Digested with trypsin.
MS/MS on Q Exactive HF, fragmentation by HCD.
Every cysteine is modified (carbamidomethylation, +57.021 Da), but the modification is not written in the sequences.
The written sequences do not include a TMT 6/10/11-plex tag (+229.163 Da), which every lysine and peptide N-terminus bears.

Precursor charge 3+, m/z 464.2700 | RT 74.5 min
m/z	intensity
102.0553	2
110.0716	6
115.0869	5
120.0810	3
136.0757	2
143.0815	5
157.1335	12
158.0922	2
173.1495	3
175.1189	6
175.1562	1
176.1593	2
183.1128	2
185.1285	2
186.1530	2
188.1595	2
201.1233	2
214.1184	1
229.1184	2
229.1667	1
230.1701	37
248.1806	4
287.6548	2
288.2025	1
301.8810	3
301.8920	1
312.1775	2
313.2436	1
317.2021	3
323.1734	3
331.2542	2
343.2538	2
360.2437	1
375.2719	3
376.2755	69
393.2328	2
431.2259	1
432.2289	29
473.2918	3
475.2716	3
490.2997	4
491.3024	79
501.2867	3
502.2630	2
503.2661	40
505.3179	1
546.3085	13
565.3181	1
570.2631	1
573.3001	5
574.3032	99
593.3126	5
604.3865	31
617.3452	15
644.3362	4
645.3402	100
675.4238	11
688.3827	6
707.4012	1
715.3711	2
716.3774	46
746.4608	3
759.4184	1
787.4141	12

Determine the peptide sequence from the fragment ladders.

Precursor m/z 464.2700, charge 3+, neutral mass 1389.788 Da.

The y-ion series, read from the C-terminus, with a start of 19.018 (water plus a proton):
y1 376.2755: +357.2577 = K(+229.16)
y2 491.3024: +115.0269 = D
y3 604.3865: +113.0841 = L/I
y4 675.4238: +71.0373 = A
y5 746.4608: +71.0370 = A
Beyond the last y ion, up to the whole peptide (MH+): 644.33 = an unresolved gap

b series (read from the N-terminus; start 1.007, a proton):
b1 317.2021: +316.1948 = S with the terminal +229.16
b2 432.2289: +115.0268 = maybe D
b3 503.2661: +71.0372 = A
b4 574.3032: +71.0371 = A
b5 645.3402: +71.0370 = A
b6 716.3774: +71.0372 = A
b7 787.4141: +71.0367 = A
End of the b ladder to MH+ - H2O: 585.37 = an unresolved gap

Reading, N- to C-terminus: S<gap 115.0268>AAAAALDK (unresolved stretches are given as masses). I and L are not distinguished.

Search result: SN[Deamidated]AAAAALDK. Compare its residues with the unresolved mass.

N[Deamidated] weighs 115.027, for the gap of 115.0268.
Calculated mass 1389.787 Da; observed 1389.788 Da.

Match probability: 0.99
Identified fragments: 376.28 -> y1, 491.30 -> y2, 604.39 -> y3, 675.42 -> y4, 746.46 -> y5, 317.20 -> b1, 432.23 -> b2, 503.27 -> b3, 574.30 -> b4, 645.34 -> b5, 716.38 -> b6, 787.41 -> b7, 473.29 -> y2-H2O, 475.27 -> a3, 546.31 -> a4, 617.35 -> a5, 688.38 -> a6, 759.42 -> a7, 115.09 -> AA-CO internal, 143.08 -> AA internal, 157.13 -> AL-CO internal, 185.13 -> AL internal, 201.12 -> LD-CO internal, 214.12 -> AAA internal, 229.12 -> LD internal, 230.17 -> whole tag